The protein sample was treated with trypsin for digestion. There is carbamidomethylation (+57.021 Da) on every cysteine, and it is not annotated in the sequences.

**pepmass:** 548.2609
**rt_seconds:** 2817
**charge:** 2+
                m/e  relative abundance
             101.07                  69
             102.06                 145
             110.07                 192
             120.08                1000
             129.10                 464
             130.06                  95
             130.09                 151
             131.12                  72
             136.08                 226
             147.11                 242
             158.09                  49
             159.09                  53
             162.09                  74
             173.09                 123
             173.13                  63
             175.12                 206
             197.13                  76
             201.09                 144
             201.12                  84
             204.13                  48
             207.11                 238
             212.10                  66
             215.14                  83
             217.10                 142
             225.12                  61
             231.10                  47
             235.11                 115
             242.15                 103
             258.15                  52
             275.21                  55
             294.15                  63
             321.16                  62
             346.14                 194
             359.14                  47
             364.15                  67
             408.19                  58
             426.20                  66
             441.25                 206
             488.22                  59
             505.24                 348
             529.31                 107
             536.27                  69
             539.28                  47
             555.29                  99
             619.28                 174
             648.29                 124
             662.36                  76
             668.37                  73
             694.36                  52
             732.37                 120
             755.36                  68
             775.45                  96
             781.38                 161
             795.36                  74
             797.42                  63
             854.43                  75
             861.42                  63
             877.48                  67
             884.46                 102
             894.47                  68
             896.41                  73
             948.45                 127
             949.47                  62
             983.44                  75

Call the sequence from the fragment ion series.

Converting the precursor at m/z 548.2609 (2+) to neutral mass gives 1094.507 Da.

y series | from C-terminus | start H2O + H+ (19.018):
y1 147.11: +128.09 = K
y2 294.15: +147.04 = M(+15.99)
y3 408.19: +114.04 = N
y4 505.24: +97.05 = P
y5 619.28: +114.04 = N
y6 732.37: +113.09 = L/I
y7 861.42: +129.05 = E
y8 948.45: +87.03 = S
Going from the last y ion to the whole peptide (MH+): 147.06 = F

The b ladder begins at 1.007 (a proton) and is read from the N-terminus:
b2 235.11: +234.10 = perhaps A + Y, or F + S, or H + P (order unknown)
b3 364.15: +129.04 = E

Result: FSEINPNM[Oxidation]K, 1094.507 Da (calculated). Caveat: nothing in these steps tells L from I.

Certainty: 99%
Marked peaks:
  147.11 y1
  294.15 y2
  408.19 y3
  505.24 y4
  619.28 y5
  732.37 y6
  861.42 y7
  948.45 y8
  235.11 b2
  364.15 b3
  129.10 y1-H2O
  130.09 y1-NH3
  441.25 y4-CH4SO
  488.22 y4-NH3
  555.29 y5-CH4SO
  668.37 y6-CH4SO
  797.42 y7-CH4SO
  217.10 b2-H2O
  346.14 b3-H2O
  207.11 a2
  212.10 internal-NP
  359.14 internal-PNM[Oxidation]
  102.06 imm(E)
  120.08 imm(F)